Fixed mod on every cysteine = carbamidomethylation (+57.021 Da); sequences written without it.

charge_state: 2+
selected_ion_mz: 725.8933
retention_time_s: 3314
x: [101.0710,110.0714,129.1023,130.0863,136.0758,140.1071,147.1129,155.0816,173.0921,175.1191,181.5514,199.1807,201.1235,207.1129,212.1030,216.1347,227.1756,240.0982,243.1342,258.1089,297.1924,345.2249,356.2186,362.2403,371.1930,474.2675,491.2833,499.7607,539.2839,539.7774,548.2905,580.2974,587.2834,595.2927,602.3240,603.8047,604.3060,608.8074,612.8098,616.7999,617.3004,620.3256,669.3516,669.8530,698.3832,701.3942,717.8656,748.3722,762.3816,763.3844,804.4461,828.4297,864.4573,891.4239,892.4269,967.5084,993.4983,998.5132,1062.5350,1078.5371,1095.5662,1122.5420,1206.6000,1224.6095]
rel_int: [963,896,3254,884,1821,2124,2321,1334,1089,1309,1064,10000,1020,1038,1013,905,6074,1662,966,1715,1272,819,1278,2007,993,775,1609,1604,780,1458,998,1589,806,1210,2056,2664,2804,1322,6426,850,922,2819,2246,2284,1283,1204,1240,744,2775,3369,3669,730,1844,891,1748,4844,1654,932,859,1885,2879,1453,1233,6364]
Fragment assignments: 147.11 -> y1; 362.24 -> y3; 491.28 -> y4; 620.33 -> y5; 804.45 -> y6; 967.51 -> y7; 1095.57 -> y8; 548.29 -> y8++; 1224.61 -> y9; 612.81 -> y9++; 669.35 -> y10++; 227.18 -> b2; 356.22 -> b3; 129.10 -> y1-H2O; 130.09 -> y1-NH3; 1078.54 -> y8-NH3; 539.28 -> y8-H2O++; 539.78 -> y8-NH3++; 1206.60 -> y9-H2O; 603.80 -> y9-H2O++; 199.18 -> a2; 216.13 -> SK internal; 240.10 -> EQ-H2O internal; 243.13 -> LE internal; 258.11 -> EQ internal; 371.19 -> LEQ internal; 101.07 -> Q immonium; 136.08 -> Y immonium; 604.31 -> y9-H2O++ isotope; 669.85 -> y10++ isotope
Best match: LLEQYK(+56.03)EESKK (highly likely)
Chemical formula: C65H107N15O22 | Theoretical neutral mass: 1449.7715 Da | Share of listed intensity explained: 64% | Cleavages seen: 9 of 10 | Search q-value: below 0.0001 | From protein: Heterogeneous nuclear ribonucleoprotein U (HNRNPU, Q00839) | Taxon: Homo sapiens | Observed mass: 1449.772 Da | Residues whose order the peaks leave open: S9-K10

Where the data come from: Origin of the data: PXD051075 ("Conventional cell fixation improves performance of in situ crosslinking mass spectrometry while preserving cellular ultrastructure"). Species listed for the study: Escherichia coli and Homo sapiens. Experimental condition: strain: A549; material: cells; treatment: 4% formaldehyde fixation; dose: 1 mM labeling reagent; time: 30 min labeling; medium: Ham's F-12K with 10% FBS. For digestion, trypsin was used. Setup: Orbitrap Eclipse, HCD.